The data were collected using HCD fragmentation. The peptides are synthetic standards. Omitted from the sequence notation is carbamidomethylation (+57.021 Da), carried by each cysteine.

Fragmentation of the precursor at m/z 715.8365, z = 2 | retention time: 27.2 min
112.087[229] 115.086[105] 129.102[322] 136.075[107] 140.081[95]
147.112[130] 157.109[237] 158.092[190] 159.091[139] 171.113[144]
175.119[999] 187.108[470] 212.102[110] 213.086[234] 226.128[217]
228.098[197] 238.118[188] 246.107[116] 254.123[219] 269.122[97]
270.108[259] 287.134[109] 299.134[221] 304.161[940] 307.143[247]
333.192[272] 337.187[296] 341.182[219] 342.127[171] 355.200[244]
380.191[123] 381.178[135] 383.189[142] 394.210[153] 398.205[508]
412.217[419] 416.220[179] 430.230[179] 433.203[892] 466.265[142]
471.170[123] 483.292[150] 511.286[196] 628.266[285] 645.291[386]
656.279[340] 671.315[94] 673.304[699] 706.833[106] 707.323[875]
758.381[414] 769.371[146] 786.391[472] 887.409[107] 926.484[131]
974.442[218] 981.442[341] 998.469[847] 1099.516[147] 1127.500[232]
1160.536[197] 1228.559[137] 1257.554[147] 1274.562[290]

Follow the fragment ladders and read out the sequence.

The precursor's neutral mass is 1429.658 Da, given m/z 715.8365 and charge 2+.

Beginning at water plus a proton (19.018), read the y ions from the C-terminus:
y1 175.119: +156.101 = R
y2 304.161: +129.042 = E
y3 433.203: +129.042 = E
y5 645.291: +212.088 = a gap (could be D + P, in either order)
y7 887.409: +242.118 = a gap (could be E + L/I, or K + N, or N + Q, in either order)
y8 974.442: +87.033 = S
y10 1274.562: +300.120 = a gap (could be H + Y, or N + W, in either order)
Final y -> MH+: 156.10 = R

The b ions, taken from the N-terminus, build up from a proton (1.007):
b? 673.304: +672.297 = a stretch that the mass alone does not identify
b? 786.391: +113.087 = L/I
b? 998.469: +212.078 = a gap (could be D + P, in either order)
b? 1127.500: +129.031 = E
Beyond the last b ion, up to the whole peptide (MH+, less water): 285.16 = a gap (could be E + R, or V + W, in either order)

Joining the ladders at b 673.304 and y 887.409: 129.04 = E

Putting the steps together: R[300.120]SEL[212.078]EER. This is not a full sequence. L stands for leucine or isoleucine, which have the same mass.

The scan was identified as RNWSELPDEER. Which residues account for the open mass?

The gap of 300.120 is NW, calculated 300.122.
The gap of 212.078 is PD, calculated 212.080.
Peptide mass: 1429.659 Da (calculated).

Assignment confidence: 0.99
What each peak is: 112.087: imm R-17; 157.109: y1-18; 158.092: y1-17; 159.091: imm W; 175.119: y1; 213.086: PD internal; 254.123: b2-17; 287.134: y2-17; 304.161: y2; 342.127: PDE internal; 433.203: y3; 471.170: PDEE internal; 645.291: y5; 656.279: b5-17; 673.304: b5; 706.833: parent-18^2; 707.323: parent-17^2; 769.371: b6-17; 786.391: b6; 887.409: y7; 974.442: y8; 981.442: b8-17; 998.469: b8; 1099.516: a9; 1127.500: b9; 1274.562: y10